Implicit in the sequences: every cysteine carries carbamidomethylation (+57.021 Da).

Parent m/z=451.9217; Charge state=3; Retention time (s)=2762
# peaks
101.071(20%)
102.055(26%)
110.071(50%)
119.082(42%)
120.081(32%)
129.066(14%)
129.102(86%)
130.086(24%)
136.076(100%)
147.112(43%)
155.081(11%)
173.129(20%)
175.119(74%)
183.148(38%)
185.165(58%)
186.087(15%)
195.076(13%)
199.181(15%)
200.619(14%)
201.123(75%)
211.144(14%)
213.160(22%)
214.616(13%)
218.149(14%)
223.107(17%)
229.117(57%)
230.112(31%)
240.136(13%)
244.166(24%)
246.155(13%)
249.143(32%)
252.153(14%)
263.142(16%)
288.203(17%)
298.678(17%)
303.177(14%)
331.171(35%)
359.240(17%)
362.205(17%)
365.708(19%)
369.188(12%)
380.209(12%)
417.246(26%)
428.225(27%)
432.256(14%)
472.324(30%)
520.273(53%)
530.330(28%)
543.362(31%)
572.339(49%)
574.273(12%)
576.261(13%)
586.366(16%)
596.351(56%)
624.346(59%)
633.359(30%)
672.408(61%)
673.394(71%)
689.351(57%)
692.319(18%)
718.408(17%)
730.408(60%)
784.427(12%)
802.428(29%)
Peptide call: SSRPPVPISNATK
Estimated confidence: 98%
Modified residues: none
Formula: C58H100N18O19
Calculated monoisotopic mass: 1352.7412 Da
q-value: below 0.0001
Protein's organism: Mus musculus
Stretches of unproven order: S1-R3, S9-T12
Explained peaks: y(1)-H2O at 129.102, y(1)-NH3 at 130.086, y(1) at 147.112, b(4)(2+) at 214.616, b(5)(2+) at 263.142, a(3) at 303.177, b(3) at 331.171, y(7)(2+) at 365.708, b(4) at 428.225, y(5) at 520.273, a(6) at 596.351, b(6) at 624.346, y(6) at 633.359, y(7) at 730.408

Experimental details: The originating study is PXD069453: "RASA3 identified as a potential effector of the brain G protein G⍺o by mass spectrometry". Organism: Mus musculus. Experimental condition: material: whole brain lysate immunoprecipitate; treatment: anti-Gαo IP, GDP; dose: 100 µM nucleotide; extract: gel plug in-gel tryptic digest. Digestion of the proteins employed trypsin. Note that the instrument was Q Exactive Plus.